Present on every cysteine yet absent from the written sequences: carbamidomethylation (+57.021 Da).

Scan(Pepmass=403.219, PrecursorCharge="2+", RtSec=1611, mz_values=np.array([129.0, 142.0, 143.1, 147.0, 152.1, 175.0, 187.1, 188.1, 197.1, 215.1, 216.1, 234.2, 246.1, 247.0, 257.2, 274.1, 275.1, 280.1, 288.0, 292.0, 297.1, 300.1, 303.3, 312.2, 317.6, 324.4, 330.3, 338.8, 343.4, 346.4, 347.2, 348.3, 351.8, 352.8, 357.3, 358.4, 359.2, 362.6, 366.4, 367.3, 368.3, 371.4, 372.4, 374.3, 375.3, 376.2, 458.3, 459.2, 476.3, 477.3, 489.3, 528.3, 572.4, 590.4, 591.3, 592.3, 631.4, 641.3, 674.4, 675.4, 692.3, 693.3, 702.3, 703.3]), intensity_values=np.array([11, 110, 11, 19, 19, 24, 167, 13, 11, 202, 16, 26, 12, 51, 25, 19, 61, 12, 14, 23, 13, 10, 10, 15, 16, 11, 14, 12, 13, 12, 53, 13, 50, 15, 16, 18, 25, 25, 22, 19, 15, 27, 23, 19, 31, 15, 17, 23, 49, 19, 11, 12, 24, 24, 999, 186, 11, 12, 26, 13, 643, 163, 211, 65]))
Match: ITDEISK
How sure: 99%
PTMs: none | Cleavages seen: 5 of 6 | Stretches of unproven order: S6-K7
Peak identities:
591.3: y5
692.3: y6
215.1: b2
592.3: y5 isotope
187.1: a2
693.3: y6 isotope
347.2: y3
476.3: y4
674.4: y6-H2O
234.2: y2
572.4: b5
477.3: y4 isotope

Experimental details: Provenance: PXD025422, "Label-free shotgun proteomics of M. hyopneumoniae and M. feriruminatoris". The study's record names Mesomycoplasma hyopneumoniae 232 and Mycoplasma feriruminatoris. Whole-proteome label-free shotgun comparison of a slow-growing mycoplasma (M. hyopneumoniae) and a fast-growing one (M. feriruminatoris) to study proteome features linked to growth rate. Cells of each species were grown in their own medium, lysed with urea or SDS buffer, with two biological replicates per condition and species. Recorded for this sample: strain: 232; material: cells; medium: Hayflick medium without glucose with 0.5% sodium pyruvate; time: 48 h growth. Peptides were generated by digestion with trypsin. The peptide ions were fragmented by CID; the mass spectrometer was LTQ Orbitrap Velos. The fragment scans are low resolution (about ±0.5 m/z).